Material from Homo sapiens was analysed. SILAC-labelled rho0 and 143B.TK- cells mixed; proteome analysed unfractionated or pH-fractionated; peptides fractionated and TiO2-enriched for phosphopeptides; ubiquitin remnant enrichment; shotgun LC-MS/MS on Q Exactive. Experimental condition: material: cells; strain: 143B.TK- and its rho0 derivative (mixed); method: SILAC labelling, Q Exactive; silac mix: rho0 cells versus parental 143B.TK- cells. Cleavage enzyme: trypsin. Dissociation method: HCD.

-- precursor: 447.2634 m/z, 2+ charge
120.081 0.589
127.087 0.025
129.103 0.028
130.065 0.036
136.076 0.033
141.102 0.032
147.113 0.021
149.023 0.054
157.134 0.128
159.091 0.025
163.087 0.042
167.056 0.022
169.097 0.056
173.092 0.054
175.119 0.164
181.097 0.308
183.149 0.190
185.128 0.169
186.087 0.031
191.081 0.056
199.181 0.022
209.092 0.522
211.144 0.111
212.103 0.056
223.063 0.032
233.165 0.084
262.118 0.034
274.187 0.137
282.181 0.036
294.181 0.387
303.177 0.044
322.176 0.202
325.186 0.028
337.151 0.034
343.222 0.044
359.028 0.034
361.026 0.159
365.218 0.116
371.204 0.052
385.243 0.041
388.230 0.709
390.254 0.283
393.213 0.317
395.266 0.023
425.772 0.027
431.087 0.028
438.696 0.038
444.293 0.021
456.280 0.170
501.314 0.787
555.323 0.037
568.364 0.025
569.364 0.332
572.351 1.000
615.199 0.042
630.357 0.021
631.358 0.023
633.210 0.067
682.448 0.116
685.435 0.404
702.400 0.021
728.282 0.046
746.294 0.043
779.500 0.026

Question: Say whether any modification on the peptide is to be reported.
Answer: Yes, it carries cyclisation to pyroglutamate on the N-terminus.

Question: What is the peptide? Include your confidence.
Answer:
1) [Gln->pyro-Glu]-QPIALNVR, high

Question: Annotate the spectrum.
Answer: 175.119 y1, 274.187 y2, 388.230 y3, 501.314 y4, 572.351 y5, 685.435 y6, 343.222 y6²⁺, 209.092 b2, 322.176 b3, 393.213 b4, 371.204 y3-NH3, 555.323 y5-NH3, 191.081 b2-H2O, 181.097 a2, 294.181 a3, 365.218 a4, 157.134 internal-IA-CO, 183.149 internal-PI-CO, 185.128 internal-IA, 211.144 internal-PI, 282.181 internal-PIA, 395.266 internal-PIAL

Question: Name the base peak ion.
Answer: The peak at m/z 572.351 comes from y5, that is, the last 5 residues (ALNVR), charge 1+.

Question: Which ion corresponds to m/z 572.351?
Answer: At m/z 572.351: y5, corresponding to the last 5 residues (ALNVR), charge 1+.

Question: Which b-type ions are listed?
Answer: b2, b3 and b4.

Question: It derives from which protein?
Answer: Protein virilizer homolog (VIRMA, Q69YN4), residues 447 to 454.